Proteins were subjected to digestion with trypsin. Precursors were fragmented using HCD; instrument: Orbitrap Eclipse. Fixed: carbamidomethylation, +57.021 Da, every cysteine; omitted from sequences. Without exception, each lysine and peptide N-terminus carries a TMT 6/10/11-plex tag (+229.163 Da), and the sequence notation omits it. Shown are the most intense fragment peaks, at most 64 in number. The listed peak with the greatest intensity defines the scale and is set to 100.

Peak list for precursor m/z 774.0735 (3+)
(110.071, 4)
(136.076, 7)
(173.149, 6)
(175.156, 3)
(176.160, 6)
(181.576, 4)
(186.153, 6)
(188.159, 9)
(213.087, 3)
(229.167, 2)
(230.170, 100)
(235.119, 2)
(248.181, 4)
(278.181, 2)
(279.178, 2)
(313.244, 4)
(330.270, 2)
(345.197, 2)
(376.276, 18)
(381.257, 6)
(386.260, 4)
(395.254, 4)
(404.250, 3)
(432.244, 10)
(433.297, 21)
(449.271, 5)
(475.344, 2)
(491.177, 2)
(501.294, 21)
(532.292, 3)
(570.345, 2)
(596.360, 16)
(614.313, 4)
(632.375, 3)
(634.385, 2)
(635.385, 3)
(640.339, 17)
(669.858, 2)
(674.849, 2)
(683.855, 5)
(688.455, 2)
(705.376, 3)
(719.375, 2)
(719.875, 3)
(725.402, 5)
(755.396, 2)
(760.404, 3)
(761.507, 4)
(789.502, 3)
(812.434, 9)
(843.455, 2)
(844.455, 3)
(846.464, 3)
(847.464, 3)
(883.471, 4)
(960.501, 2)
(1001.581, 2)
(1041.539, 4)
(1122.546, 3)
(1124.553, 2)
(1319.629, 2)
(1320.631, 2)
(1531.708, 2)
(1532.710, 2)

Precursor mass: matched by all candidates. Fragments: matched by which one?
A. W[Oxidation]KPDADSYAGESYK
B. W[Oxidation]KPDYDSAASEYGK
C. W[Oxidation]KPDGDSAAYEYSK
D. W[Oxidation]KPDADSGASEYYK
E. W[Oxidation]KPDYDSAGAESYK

W[Oxidation]KPDYDSAASEYGK, choice B. How many b and y ions does each candidate match? 11 for A, 17 for B, 8 for C, 8 for D and 13 for E.

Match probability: 90%
Explained peaks: y1 (376.276), y2 (433.297), y3 (596.360), y4 (725.402), y5 (812.434), y6 (883.471), y8 (1041.539), y10 (1319.629), y12 (1531.708), b1 (432.244), b2 (789.502), b2++ (395.254), b4 (1001.581), b4++ (501.294), b6++ (640.339), b7++ (683.855), b8++ (719.375), b7-H2O++ (674.849), a1 (404.250), a2 (761.507), int(PD) (213.087), int(PDYD) (491.177), int(KPD) (570.345), imm(Y) (136.076), intact tag (230.170), b8++ iso1 (719.875), y10 iso1 (1320.631), y12 iso1 (1532.710)